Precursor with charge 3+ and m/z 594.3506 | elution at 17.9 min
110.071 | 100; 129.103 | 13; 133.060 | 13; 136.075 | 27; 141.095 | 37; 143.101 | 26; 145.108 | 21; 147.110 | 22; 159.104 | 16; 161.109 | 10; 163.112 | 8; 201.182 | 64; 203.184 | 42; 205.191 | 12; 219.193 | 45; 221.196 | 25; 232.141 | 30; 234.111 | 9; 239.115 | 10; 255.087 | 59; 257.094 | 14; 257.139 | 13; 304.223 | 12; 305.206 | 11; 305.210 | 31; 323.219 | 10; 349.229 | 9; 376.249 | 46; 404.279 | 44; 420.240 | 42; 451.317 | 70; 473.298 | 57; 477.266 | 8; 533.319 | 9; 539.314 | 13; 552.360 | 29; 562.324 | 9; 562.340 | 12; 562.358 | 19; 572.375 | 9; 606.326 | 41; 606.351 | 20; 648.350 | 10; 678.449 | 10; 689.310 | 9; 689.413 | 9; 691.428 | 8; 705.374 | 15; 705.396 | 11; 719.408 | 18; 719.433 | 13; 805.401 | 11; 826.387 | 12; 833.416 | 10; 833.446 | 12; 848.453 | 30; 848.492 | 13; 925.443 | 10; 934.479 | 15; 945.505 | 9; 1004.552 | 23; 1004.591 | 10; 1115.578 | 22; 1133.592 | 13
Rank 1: [iTRAQ8plex]-ATEIEVGVVQK[iTRAQ8plex] (highly likely)
Mods: an iTRAQ 8-plex tag on the N-terminus and an iTRAQ 8-plex tag on K11; Share of listed intensity explained: 19%; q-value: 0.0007; Measured neutral mass: 1780.030 Da; Residues whose order the peaks leave open: T2-E3, V6-G7, V9-Q10
Peak assignments: 305.21 [whole tag], 376.25 [b1], 451.32 [y1], 562.36 [y2-NH3], 606.35 [b3], 678.45 [y3], 691.43 [a4], 719.43 [b4], 848.45 [b5], 1004.55 [b7]

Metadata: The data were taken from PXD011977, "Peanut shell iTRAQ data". Sampled organism(s): Arachis hypogaea. Sample details: run type: fraction series; material: shell; extract: high-pH reversed-phase peptide fraction; itraq channels: mixed treatment conditions. Proteins were digested with trypsin. The instrument used was TripleTOF 5600.